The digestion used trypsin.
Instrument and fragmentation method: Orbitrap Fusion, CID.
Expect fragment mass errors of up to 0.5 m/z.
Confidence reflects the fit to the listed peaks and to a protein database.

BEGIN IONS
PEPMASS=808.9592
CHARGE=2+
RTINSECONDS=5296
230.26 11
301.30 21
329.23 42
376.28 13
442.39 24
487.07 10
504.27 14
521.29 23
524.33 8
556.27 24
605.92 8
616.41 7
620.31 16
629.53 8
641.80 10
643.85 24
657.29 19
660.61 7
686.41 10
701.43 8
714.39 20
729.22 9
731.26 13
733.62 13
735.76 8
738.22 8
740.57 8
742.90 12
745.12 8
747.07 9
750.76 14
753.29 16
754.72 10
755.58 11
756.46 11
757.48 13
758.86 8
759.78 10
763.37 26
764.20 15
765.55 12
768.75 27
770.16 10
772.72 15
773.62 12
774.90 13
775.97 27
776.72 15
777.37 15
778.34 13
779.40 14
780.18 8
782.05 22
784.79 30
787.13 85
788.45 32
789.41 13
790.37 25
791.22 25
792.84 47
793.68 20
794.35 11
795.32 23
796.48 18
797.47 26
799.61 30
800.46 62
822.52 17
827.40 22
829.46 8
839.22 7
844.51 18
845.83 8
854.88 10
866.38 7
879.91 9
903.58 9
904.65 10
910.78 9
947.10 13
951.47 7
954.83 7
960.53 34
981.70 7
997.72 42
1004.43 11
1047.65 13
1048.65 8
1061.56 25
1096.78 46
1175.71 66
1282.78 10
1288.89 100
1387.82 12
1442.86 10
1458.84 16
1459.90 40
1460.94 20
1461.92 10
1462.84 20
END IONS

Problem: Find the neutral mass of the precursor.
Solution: (m/z − 1.00728) × 2 = 1615.904 Da.

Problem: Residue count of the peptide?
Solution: Residue count: 11.

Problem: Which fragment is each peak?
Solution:
1288.89  y10
1175.71  y9
1096.78  b8
997.72  b7
329.23  b1
960.53  y7
1061.56  y8
790.37  y5
442.39  b2
556.27  b3
521.29  y3
827.40  b6
301.30  a1
714.39  b5
657.29  b4
620.31  y4
504.27  y3-NH3
1442.86  b10
1282.78  b9
903.58  y6
629.53  a4

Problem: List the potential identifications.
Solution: [TMT6plex]-VINTGIK[Acetyl]VWC[Carbamidomethyl]R
Match probability: 99%